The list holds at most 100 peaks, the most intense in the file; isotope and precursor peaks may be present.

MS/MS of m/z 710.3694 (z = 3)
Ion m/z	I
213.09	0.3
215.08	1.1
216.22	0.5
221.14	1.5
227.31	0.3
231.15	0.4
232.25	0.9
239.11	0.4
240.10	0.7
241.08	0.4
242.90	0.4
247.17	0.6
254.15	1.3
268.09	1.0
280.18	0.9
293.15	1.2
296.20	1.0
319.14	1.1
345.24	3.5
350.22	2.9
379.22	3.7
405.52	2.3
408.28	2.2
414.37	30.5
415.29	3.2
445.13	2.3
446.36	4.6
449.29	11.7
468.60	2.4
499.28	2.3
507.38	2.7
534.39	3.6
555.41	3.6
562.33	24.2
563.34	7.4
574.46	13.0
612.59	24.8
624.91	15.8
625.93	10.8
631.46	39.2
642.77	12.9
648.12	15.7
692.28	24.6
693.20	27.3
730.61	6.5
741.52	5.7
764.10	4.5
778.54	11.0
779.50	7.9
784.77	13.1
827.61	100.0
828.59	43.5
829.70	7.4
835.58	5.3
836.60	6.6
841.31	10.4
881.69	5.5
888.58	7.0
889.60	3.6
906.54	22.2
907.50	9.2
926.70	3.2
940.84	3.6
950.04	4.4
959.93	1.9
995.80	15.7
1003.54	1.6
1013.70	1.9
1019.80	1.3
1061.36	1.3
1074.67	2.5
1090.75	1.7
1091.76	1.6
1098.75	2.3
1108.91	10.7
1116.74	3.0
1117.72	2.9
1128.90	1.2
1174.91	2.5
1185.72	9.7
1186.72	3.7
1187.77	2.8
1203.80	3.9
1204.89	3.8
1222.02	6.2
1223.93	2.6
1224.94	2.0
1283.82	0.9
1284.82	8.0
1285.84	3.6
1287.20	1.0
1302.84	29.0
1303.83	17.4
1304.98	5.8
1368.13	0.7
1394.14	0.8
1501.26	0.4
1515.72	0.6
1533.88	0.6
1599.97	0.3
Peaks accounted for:
m/z 345.24: y3
m/z 446.36: y4
m/z 574.46: y6
m/z 631.46: y7
m/z 730.61: y8
m/z 827.61: y9
m/z 414.37: y9^2
m/z 926.70: y10
m/z 1013.70: y11
m/z 507.38: y11^2
m/z 1223.93: y13
m/z 612.59: y13^2
m/z 648.12: y14^2
m/z 784.77: y17^2
m/z 841.31: y18^2
m/z 350.22: b3
m/z 449.29: b4
m/z 562.33: b5
m/z 835.58: b8
m/z 906.54: b9
m/z 1116.74: b11
m/z 1203.80: b12
m/z 1302.84: b13
m/z 881.69: y19-H2O^2
m/z 888.58: b9-H2O
m/z 1185.72: b12-H2O
m/z 1284.82: b13-H2O
m/z 534.39: a5
m/z 778.54: b7 or b16^2
m/z 563.34: b5 iso1
m/z 828.59: y9 iso1
m/z 889.60: b9-H2O iso1
m/z 907.50: b9 iso1
m/z 1186.72: b12-H2O iso1
m/z 1204.89: b12 iso1
m/z 1224.94: y13 iso1
m/z 1285.84: b13-H2O iso1
m/z 1303.83: b13 iso1
Suggested sequence: GM[Dioxidation]EVIDTGAPLSVPVGGATLGR, 85%
Elemental formula: C90H153N25O32S
Mass error: +1.4 ppm
Share of listed intensity explained: 69%
Bond coverage: 13 of 21

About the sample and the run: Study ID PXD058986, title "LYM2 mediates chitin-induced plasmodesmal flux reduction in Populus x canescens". organism=Populus tremula x Populus alba. The sample: strain: INRA 717-1B4; material: leaf; extract: chitin bead affinity pull-down, SDS-PAGE gel slice in-gel tryptic digest. Peptides were produced with trypsin as the protease. Tandem mass spectra were obtained on LTQ Orbitrap Velos. Expect fragment mass errors of up to 0.5 m/z.